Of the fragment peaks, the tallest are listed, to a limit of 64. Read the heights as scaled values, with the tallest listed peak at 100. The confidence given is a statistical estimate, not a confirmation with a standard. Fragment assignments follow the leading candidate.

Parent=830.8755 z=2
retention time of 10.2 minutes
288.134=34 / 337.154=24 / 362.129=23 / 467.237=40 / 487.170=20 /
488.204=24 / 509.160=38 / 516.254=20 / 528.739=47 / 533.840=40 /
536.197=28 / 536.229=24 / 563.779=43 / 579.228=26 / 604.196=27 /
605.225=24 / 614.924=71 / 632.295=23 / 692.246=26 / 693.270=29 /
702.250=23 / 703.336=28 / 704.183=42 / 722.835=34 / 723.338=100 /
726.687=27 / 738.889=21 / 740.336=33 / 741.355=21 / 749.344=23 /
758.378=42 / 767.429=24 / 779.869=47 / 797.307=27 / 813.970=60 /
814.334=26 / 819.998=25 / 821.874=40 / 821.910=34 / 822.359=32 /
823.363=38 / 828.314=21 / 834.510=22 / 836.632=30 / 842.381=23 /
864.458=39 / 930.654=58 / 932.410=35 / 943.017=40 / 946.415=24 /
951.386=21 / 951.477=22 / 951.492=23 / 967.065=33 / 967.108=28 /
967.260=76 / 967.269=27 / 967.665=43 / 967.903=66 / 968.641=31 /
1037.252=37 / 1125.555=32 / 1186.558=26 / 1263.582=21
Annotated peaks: 467.237 (y8-H2O++), 821.874 (precursor-H2O++), 864.458 (y7), 722.835 (y13++), 740.336 (b14++), 822.359 (precursor-NH3++), 1125.555 (y10), 536.197 (b5), 797.307 (b8), 692.246 (b7-H2O), 605.225 (b6-H2O), 951.492 (y8)
Match: SEFGDSSSPATRKEY
Confidence: highly likely, 90%
Not ruled out: none
Modifications: none | Monoisotopic mass: 1659.7376 Da | Precursor mass error: -0.7 ppm | Explained intensity: 17% | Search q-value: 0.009 | Precursor neutral mass: 1659.736 Da

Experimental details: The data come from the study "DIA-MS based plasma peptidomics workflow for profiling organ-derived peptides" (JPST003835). The biological material was derived from Mus musculus. The sample: material: plasma; extract: endogenous peptide extract. Measurement was carried out with no protease digestion. The instrument in this experiment was timsTOF HT.